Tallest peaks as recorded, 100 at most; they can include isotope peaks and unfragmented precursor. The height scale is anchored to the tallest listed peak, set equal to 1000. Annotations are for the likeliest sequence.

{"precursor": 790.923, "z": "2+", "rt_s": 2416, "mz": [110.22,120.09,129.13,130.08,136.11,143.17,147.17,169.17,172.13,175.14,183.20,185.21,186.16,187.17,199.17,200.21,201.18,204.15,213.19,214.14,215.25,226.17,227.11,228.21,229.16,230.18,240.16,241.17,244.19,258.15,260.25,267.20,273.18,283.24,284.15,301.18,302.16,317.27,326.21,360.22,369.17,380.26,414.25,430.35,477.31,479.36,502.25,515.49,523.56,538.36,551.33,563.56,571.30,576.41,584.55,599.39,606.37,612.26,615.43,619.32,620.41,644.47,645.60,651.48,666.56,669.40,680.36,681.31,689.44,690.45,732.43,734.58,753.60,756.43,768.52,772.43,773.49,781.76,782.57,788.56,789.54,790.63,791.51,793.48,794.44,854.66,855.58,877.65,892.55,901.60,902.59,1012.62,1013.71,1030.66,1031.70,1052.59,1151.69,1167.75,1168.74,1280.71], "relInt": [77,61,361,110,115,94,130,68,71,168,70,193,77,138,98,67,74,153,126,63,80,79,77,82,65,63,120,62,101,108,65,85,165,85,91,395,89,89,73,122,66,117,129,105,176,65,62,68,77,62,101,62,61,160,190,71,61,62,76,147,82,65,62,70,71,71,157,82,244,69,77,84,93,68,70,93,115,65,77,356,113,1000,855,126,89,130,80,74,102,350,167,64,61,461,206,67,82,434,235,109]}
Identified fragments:
- 175.14: y1+ +R
- 477.31: y5+
- 576.41: y6+ +V
- 689.44: y7+ +L
- 788.56: y8+ +V
- 901.60: y9+ +I
- 1030.66: y10+ +E
- 1167.75: y11+ +H
- 584.55: y11++
- 1280.71: y12+ +I
- 172.13: b1+ +(+57.02)-N
- 301.18: b2+ +E
- 414.25: b3+ +I
- 551.33: b4+ +H
- 680.36: b5+ +E
- 793.48: b6+ +I
- 892.55: b7+ +V
- 1012.62: y10-H2O+
- 283.24: b2-H2O+
- 284.15: b2-NH3+
- 273.18: a2+
- 110.22: H immonium
- 681.31: b5+ isotope
- 690.45: y7+ isotope
- 789.54: y8+ isotope
- 902.59: y9+ isotope
- 1031.70: y10+ isotope
- 1168.74: y11+ isotope
Shortlist:
#1 (+57.02)-NEIHEIVLVGGSTR, 75%
#2 NE(+57.02)IHEIVLVGGSTR, 5%
Same sequence; the site is what is uncertain.
Protein's organism: Exaiptasia diaphana; Precursor neutral mass: 1579.831 Da

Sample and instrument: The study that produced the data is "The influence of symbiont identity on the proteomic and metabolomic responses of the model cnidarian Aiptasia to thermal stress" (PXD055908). The sample was obtained from Exaiptasia diaphana. Conditions of this sample: material: host tissue fraction (symbionts removed). Protease for the digest: trypsin. Mass spectrometer Orbitrap Fusion Lumos, fragmentation HCD. The fragment scans are low resolution (about ±0.5 m/z).